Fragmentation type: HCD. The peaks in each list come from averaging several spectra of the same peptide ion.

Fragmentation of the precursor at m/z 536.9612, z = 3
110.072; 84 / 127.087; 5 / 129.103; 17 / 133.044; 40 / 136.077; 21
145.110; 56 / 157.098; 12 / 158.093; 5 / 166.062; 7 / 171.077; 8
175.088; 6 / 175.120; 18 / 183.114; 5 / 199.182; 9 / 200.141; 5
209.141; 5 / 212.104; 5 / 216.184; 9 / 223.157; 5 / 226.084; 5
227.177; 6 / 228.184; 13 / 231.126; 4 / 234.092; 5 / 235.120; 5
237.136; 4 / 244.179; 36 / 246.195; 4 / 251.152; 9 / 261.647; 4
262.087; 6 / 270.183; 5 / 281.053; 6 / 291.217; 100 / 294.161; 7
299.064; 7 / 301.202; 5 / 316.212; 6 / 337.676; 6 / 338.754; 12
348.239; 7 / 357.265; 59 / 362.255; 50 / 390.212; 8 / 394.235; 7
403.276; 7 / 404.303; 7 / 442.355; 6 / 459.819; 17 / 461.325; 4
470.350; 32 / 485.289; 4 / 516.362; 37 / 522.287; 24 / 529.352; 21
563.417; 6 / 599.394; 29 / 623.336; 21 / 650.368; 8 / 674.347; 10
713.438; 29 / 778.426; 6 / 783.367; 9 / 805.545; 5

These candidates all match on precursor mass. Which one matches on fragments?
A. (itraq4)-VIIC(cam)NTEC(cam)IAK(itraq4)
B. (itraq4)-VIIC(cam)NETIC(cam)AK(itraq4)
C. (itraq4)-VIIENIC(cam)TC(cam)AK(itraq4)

Candidate C.

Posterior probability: 99%
Marked peaks: y1 at 291.22, b2 at 357.27, cleaved tag at 145.11, y2 at 362.26, imm. C(cam) at 133.04, b1 at 244.18, b3 at 470.35, b5 at 713.44, b4 at 599.39, y3 at 522.29, y4 at 623.34, y10-H2O^2 at 674.35, y5 at 783.37, internal II-CO at 199.18, a1 at 216.18, a3 at 442.36, internal II at 227.18, internal C(cam)T at 262.09, internal C(cam)T-CO at 234.09, y3^2 at 261.65